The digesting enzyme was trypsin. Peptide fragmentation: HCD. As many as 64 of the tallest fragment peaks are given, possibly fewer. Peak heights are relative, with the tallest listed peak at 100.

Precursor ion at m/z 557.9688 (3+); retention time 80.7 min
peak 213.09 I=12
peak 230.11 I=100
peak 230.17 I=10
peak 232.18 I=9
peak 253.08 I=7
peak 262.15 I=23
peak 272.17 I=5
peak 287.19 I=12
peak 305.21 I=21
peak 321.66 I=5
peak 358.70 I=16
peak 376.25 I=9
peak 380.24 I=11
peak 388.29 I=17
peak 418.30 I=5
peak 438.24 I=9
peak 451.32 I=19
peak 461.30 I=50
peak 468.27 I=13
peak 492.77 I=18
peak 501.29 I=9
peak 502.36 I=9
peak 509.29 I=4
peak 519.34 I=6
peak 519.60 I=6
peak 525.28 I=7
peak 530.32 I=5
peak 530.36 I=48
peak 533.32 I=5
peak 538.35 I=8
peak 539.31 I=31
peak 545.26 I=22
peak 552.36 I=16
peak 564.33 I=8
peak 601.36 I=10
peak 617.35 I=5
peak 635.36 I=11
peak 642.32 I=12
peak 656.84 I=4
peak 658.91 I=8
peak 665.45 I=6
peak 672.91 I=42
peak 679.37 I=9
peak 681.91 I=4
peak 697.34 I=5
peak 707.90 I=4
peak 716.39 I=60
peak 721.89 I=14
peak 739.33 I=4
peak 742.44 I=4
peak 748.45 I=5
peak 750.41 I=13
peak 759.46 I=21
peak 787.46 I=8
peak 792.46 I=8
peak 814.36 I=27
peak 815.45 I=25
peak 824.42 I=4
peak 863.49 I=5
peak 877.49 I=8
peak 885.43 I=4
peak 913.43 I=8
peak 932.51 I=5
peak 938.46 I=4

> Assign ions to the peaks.
y2-NH3 at 213.09, y2 at 230.11, whole tag at 305.21, b1 at 376.25, y4++ at 380.24, b4-H3PO4 at 601.36, b8-H3PO4++ at 672.91, b5-H3PO4 at 716.39, b8++ at 721.89, y4-NH3 at 742.44, y4 at 759.46, b5 at 814.36, b6-H3PO4 at 815.45, a6 at 885.43, b6 at 913.43

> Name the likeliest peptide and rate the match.
1) [TMTpro]-AGS[Phospho]VDVPK[TMTpro]PN	99%

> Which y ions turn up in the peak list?
y2 and y4.